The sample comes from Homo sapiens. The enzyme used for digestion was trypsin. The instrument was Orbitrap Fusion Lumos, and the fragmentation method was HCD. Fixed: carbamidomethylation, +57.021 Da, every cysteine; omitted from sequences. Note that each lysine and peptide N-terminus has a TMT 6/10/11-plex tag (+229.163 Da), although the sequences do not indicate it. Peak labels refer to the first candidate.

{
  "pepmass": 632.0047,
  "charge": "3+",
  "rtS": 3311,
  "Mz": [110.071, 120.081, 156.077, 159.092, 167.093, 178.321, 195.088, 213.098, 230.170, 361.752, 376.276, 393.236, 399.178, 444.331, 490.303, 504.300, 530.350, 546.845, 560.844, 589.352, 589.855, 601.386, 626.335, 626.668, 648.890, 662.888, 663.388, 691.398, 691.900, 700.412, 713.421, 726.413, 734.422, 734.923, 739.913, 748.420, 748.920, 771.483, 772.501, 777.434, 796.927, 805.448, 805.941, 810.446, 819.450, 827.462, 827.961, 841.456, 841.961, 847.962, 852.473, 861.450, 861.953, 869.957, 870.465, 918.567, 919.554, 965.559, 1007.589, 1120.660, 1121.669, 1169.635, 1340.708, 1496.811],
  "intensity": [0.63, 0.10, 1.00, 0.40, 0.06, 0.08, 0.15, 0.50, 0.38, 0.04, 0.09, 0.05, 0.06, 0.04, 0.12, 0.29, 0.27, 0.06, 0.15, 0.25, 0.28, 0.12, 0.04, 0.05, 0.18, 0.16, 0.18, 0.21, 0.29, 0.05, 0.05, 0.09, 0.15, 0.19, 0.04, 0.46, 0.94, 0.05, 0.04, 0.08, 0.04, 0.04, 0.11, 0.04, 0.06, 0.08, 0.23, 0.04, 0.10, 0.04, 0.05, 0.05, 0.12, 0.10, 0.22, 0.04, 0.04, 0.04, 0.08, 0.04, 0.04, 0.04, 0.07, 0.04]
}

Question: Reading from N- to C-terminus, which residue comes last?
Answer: The residue is histidine (H).

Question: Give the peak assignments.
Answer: imm H at 110.071, imm F at 120.081, y1 at 156.077, imm W at 159.092, y2-H2O at 195.088, y2 at 213.098, cleaved tag at 230.170, b1 at 393.236, y3 at 399.178, b4^2+ at 504.300, b5^2+ at 560.844, b6^2+ at 589.352, b6^2+ M+1 at 589.855, p-NH3^3+ at 626.335, p-NH3^3+ M+1 at 626.668, b7^2+ at 662.888, b7^2+ M+1 at 663.388, b8^2+ at 691.398, b8^2+ M+1 at 691.900, b9-NH3^2+ at 739.913, b9^2+ at 748.420, b10^2+ at 841.456, b11-NH3^2+ at 861.450, b4 at 1007.589

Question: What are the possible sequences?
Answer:
1) YKQEIGFGNWGH - confident, 99%

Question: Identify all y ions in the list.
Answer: y1, y2 and y3.

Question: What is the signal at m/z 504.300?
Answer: The m/z 504.300 peak is b4^2+, meaning the first 4 residues (YKQE), charge 2+.

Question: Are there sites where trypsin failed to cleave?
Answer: Yes; the enzyme missed 1, after K2.